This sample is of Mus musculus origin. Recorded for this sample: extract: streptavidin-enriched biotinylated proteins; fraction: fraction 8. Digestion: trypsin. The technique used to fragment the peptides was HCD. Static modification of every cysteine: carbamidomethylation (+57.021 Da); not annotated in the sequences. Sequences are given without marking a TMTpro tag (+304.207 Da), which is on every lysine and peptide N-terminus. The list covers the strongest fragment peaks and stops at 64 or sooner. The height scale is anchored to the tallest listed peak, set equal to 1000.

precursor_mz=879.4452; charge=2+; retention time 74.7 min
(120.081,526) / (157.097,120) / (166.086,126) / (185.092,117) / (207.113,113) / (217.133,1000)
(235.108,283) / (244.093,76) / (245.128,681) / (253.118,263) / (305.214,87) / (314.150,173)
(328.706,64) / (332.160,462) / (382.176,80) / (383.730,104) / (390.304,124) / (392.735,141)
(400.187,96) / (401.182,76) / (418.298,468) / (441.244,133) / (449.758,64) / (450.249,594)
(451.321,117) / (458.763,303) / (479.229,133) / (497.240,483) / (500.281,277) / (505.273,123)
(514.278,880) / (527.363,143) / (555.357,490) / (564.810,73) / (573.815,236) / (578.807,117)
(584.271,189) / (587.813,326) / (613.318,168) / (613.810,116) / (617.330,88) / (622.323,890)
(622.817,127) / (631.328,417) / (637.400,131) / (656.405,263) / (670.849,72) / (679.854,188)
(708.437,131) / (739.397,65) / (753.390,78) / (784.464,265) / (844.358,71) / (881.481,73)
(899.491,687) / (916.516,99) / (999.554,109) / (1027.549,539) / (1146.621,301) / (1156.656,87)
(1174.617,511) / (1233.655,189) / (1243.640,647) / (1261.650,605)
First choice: LHTQDQFSPFSF (secure)
Precursor mass error: +0.8 ppm | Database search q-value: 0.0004 | Protein: Methylcrotonoyl-CoA carboxylase subunit alpha, mitochondrial (Mccc1, Q99MR8) | Residues: 524-535 | Taxon: Mus musculus | Neutral mass: 1756.876 Da | Termini: one end was not made by the enzyme | Residues whose order the peaks leave open: none
Peak identities:
* 217.133 = int PF-CO
* 622.323 = b(8)-H2O++
* 514.278 = b(6)++
* 899.491 = b(5)+
* 245.128 = int PF
* 1243.640 = b(8)-H2O+
* 1261.650 = b(8)+
* 1027.549 = b(6)+
* 120.081 = immonium F
* 1174.617 = b(7)+
* 555.357 = b(2)+
* 497.240 = y(4)+
* 418.298 = b(1)+
* 332.160 = int FSP
* 631.328 = b(8)++
* 587.813 = b(7)++
* 1146.621 = a(7)+
* 235.108 = y(2)-H2O+
* 784.464 = b(4)+
* 656.405 = b(3)+
* 253.118 = y(2)+
* 1233.655 = a(8)+
* 584.271 = y(5)+
* 679.854 = b(9)++
* 314.150 = int FSP-H2O
* 527.363 = a(2)+
* 479.229 = y(4)-H2O+
* 622.817 = b(8)-NH3++
* 166.086 = y(1)+
* 390.304 = a(1)+
* 505.273 = b(6)-H2O++
* 157.097 = int SP-CO
* 185.092 = int SP
* 578.807 = b(7)-H2O++
* 999.554 = a(6)+
* 400.187 = y(3)+
* 305.214 = whole tag
* 382.176 = y(3)-H2O+
* 753.390 = b(10)++
* 244.093 = int QD
* 881.481 = b(5)-H2O+
* 670.849 = b(9)-H2O++